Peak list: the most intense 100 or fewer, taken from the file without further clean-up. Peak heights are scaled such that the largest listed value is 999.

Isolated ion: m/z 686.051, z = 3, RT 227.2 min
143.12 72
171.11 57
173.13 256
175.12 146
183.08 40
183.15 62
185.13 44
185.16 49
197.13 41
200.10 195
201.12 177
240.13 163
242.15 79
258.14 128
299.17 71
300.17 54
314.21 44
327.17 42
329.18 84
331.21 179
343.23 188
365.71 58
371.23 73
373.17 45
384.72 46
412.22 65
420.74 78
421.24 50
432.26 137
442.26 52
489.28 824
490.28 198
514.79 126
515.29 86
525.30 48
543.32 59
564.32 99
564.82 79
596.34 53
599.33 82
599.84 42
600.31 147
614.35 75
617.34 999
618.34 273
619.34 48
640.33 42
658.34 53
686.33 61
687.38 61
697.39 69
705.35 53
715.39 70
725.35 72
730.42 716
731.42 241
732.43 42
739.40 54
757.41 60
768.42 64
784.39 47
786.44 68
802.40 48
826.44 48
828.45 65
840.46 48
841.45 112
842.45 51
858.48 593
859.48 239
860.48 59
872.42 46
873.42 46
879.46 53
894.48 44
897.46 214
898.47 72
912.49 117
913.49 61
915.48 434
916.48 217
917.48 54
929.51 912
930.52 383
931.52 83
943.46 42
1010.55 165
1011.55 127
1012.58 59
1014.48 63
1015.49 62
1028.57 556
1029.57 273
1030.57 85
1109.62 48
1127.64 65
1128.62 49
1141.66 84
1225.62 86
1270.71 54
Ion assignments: 175.12 y1 +R, 331.21 y3 +GV, 432.26 y4 +T, 489.28 y5 +G, 617.34 y6 +Q, 730.42 y7 +L, 365.71 y7²⁺, 858.48 y8 +Q, 929.51 y9 +A, 1141.66 y11 +LV, 1270.71 y12 +E, 619.34 y19³⁺, 201.12 b2 +LS, 258.14 b3 +G, 371.23 b4 +I, 442.26 b5 +A, 543.32 b6 +T, 614.35 b7 +A, 715.39 b8 +T, 786.44 b9 +A, 915.48 b10 +E, 1028.57 b11 +L, 1127.64 b12 +V, 599.33 y6-H2O, 600.31 y6-NH3, 300.17 y6-H2O²⁺, 840.46 y8-H2O, 841.45 y8-NH3, 420.74 y8-H2O²⁺, 912.49 y9-NH3, 240.13 b3-H2O, 525.30 b6-H2O, 596.34 b7-H2O, 697.39 b8-H2O, 768.42 b9-H2O, 897.46 b10-H2O, 1010.55 b11-H2O, 1109.62 b12-H2O, 173.13 a2, 343.23 a4, 143.12 int. GI-CO, 171.11 int. GI, 185.13 int. IA, 200.10 int. AQ, 242.15 int. QL, 299.17 int. VAQ, 329.18 int. SGIA, 373.17 int. ATAE, 421.24 y8-H2O²⁺ isotope, 490.28 y5 isotope, 618.34 y6 isotope, 731.42 y7 isotope, 732.43 y7 2nd isotope, 842.45 y8-NH3 isotope, 859.48 y8 isotope, 860.48 y8 2nd isotope, 898.47 b10-H2O isotope, 913.49 y9-NH3 isotope, 916.48 b10 isotope, 930.52 y9 isotope, 931.52 y9 2nd isotope, 1011.55 b11-H2O isotope, 1029.57 b11 isotope, 1030.57 b11 2nd isotope
Top hit: LSGIATATAELVAQLQGTGVR
Confidence: firm
Modified residues: none
Elemental formula: C88H154N26O30
Calculated mass: 2055.1324 Da
Bond coverage: 18 of 20

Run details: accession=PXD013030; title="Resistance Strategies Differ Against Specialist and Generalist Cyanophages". The sample: organism: Synechococcus; treatment: uninfected. Peptides were produced with trypsin as the protease. Fragmentation: HCD; instrument: Q Exactive.